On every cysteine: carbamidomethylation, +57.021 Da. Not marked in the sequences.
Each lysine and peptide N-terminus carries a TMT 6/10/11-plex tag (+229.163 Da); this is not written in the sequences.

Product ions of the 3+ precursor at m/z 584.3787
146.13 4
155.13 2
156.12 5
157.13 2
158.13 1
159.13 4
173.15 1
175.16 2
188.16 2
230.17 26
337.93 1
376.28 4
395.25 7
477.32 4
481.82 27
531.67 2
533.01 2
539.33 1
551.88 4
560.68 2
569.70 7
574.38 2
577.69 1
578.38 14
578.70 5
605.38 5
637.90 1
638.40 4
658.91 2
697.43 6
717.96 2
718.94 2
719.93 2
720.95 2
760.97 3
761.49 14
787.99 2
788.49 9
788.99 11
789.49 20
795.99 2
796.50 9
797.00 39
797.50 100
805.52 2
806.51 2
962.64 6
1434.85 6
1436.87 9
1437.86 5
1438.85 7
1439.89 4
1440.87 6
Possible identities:
* SKDKGATK (99%)
Modifications: only the fixed ones; Calculated mass: 1750.1124 Da; Error: +1.1 ppm; Intensity explained: 32%; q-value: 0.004; Source protein: RNA-binding protein with serine-rich domain 1 (Rnps1, Q99M28); Protein positions: 43-50; Taxon: Mus musculus; Observed mass: 1750.114 Da; Order not fixed by the main ion series: S1-K2, G5-A6
Fragment annotation:
ion	m/z
intact tag	230.17
y(1)	376.28
b(3)^2	395.25
y(2)	477.32
y(5)^2	481.82
y(6)^2	539.33
parent-H2O^3	578.38
parent-NH3^3	578.70
y(4)	605.38
a(3)	761.49
b(3)	789.49
y(5)	962.64

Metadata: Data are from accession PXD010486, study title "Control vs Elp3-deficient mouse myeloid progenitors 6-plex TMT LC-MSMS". The origin of the sample is Mus musculus. FACS-sorted Lin- Sca1- Kit+ cells; RIPA lysis, methanol-chloroform precipitation, TCEP/iodoacetamide, trypsin; TMT 6-plex labelling, offline C18 reversed-phase fractionation into 10 pools; nanoLC C18, Q Exactive Plus, top-20 DDA HCD. Sample conditions: material: bone marrow myeloid progenitor cells (Lineage- Sca1- Kit+); genotypes mixed: control (Elp3 floxed) and Elp3-deficient (Elp3 floxed vav-iCre), 3 each. The digestion used trypsin.